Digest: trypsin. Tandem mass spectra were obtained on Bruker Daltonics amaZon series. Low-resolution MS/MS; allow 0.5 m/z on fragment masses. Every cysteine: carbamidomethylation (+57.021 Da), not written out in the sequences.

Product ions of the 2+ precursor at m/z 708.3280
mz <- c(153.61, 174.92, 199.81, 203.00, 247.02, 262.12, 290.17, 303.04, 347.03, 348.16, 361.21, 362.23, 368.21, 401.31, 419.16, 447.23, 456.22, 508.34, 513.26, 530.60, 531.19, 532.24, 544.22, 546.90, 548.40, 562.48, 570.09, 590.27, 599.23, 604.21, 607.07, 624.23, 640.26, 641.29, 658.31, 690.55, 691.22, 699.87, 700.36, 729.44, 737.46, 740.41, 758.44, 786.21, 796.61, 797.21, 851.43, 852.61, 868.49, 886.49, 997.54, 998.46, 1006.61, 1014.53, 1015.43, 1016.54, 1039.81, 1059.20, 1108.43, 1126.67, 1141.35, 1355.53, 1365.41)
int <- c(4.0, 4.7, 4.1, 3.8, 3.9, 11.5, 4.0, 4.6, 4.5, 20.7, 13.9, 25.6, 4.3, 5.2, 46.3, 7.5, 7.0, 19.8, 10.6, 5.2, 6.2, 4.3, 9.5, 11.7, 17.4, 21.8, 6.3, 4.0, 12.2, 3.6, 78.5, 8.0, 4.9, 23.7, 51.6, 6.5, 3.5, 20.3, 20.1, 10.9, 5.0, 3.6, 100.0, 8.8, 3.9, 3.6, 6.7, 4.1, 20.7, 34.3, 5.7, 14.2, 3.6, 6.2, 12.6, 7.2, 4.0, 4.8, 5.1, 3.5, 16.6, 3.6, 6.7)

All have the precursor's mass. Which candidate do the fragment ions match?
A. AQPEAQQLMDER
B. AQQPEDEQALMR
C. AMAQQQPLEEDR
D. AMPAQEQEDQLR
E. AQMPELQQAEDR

C. Ion types: b and y; matched: 4 for A, 4 for B, 14 for C, 4 for D and 6 for E.

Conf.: firm
Fragment matches:
758.44: y6
607.07: y10²⁺
658.31: b6
419.16: y3
886.49: y7
641.29: b6-NH3
868.49: b8
548.40: y4
513.26: b5-NH3
851.43: b8-NH3
1014.53: y8
531.19: y4-NH3
401.31: y3-H2O
737.46: b7-H2O
640.26: b6-H2O
852.61: b8-NH3 13C
290.17: y2
203.00: b2
740.41: y6-H2O
1126.67: b10